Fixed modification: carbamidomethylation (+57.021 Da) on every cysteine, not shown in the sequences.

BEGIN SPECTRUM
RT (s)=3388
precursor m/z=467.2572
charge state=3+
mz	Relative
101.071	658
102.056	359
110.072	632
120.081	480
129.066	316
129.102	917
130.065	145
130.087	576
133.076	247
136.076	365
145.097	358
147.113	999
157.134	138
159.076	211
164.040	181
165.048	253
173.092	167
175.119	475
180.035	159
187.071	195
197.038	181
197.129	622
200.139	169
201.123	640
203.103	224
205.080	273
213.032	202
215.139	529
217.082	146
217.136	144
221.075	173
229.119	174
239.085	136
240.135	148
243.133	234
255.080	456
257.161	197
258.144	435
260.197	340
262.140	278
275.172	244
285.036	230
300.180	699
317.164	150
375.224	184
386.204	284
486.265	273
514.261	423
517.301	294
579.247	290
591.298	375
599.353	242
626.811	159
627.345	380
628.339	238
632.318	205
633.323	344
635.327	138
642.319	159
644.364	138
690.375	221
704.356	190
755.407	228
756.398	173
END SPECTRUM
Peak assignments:
- imm. Q, 101.071
- imm. E, 102.056
- y1-H2O, 129.102
- y1-NH3, 130.087
- y1, 147.113
- a2, 201.123
- b2, 229.119
- y2-H2O, 257.161
- y2-NH3, 258.144
- y2, 275.172
- y3-H2O, 386.204
- a4, 486.265
- b4, 514.261
- y4, 517.301
- a5, 599.353
- b5, 627.345
- y5-NH3, 628.339
- y10-NH3++, 635.327
- b6, 755.407
- y6-NH3, 756.398
Proposed sequence: LDREIQQLEQK (secure)
Mods: none
Elemental formula: C59H102N18O21
Protein: Charged multivesicular body protein 7 (chmp-7, Q22718)
Residues: 228-238
Taxon: Caenorhabditis elegans
Measured neutral mass: 1398.750 Da

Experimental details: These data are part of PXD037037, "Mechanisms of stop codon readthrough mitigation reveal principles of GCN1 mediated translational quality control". Species listed for the study: Caenorhabditis elegans and Homo sapiens. Enzyme used for proteolysis: trypsin. Tandem mass spectra were obtained on Q Exactive HF by means of HCD fragmentation.